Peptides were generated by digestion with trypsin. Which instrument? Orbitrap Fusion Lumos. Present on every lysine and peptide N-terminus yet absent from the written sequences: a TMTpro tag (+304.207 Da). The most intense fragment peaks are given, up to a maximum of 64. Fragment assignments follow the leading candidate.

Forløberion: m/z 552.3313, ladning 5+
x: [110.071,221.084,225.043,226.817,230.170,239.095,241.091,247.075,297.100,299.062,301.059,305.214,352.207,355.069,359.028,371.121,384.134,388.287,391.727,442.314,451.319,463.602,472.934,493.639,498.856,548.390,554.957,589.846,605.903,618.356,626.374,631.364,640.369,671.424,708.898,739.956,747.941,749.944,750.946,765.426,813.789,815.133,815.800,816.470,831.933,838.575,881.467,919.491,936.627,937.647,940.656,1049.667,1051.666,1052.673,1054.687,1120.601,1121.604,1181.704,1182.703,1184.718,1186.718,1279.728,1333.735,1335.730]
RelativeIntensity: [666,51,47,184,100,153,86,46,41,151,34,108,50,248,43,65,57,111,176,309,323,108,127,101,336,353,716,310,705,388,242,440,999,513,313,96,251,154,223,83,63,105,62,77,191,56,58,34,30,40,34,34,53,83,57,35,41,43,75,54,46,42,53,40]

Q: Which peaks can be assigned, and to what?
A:
m/z 451.319: y1
m/z 442.314: y2^2
m/z 498.856: y3^2
m/z 548.390: y4^2
m/z 605.903: y5^2
m/z 671.424: y6^2
m/z 739.956: y7^2
m/z 493.639: y7^3
m/z 391.727: b4^2
m/z 589.846: b8^2
m/z 1279.728: b9
m/z 640.369: b9^2
m/z 708.898: b10^2
m/z 472.934: b10^3
m/z 831.933: b12^2
m/z 554.957: b12^3
m/z 881.467: b13^2
m/z 765.426: b4-NH3
m/z 631.364: b9-H2O^2
m/z 247.075: int. MD
m/z 384.134: int. HMD
m/z 110.071: immonium H
m/z 305.214: whole tag

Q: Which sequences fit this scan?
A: {"GTYRPVTVTHMDVLKK": 0.99}